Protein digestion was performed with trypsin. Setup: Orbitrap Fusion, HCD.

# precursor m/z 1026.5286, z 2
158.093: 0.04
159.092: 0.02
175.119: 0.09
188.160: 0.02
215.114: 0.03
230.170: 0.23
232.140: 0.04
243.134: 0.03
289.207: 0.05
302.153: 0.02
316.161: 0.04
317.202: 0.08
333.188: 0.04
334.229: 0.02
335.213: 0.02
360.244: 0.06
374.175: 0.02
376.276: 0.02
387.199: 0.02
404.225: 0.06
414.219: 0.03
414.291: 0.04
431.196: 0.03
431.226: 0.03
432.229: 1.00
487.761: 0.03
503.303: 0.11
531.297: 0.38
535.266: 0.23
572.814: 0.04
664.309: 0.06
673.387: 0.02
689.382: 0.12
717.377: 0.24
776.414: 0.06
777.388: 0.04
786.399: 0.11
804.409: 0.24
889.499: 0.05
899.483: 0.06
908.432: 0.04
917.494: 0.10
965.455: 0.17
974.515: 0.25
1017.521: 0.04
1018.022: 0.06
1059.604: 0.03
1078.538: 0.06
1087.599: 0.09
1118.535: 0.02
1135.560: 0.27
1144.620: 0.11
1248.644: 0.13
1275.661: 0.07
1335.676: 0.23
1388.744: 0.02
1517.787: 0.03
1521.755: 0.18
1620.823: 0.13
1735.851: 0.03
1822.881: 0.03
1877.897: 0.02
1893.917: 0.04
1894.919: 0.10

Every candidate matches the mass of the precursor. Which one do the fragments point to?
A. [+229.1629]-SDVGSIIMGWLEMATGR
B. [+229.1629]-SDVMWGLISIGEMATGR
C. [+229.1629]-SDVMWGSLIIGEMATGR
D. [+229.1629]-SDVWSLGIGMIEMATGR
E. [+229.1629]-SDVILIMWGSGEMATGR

Which one? D, [+229.1629]-SDVWSLGIGMIEMATGR. A count of matched b and y ions gives 17 for A, 15 for B, 15 for C, 28 for D and 15 for E.

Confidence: almost certain
Labelled peaks: 158.093: y1-17 | 159.092: immonium W | 175.119: y1 | 215.114: y2-17 | 230.170: intact tag | 232.140: y2 | 243.134: internal-IE | 289.207: a1 | 302.153: internal-IGM | 316.161: y3-17 | 317.202: b1 | 333.188: y3 | 374.175: internal-MIE | 387.199: y4-17 | 404.225: y4 | 414.219: b2-18 | 431.196: internal-GMIE | 432.229: b2 | 503.303: a3 | 531.297: b3 | 535.266: y5 | 664.309: y6 | 689.382: a4 | 717.377: b4 | 776.414: a5 | 777.388: y7 | 786.399: b5-18 | 804.409: b5 | 889.499: a6 | 899.483: b6-18 | 908.432: y8 | 917.494: b6 | 965.455: y9 | 974.515: b7 | 1017.521: prec-18^2 | 1018.022: prec-17^2 | 1059.604: a8 | 1078.538: y10 | 1087.599: b8 | 1118.535: y11-17 | 1135.560: y11 | 1144.620: b9 | 1248.644: y12 | 1275.661: b10 | 1335.676: y13 | 1388.744: b11 | 1517.787: b12 | 1521.755: y14 | 1620.823: y15 | 1735.851: y16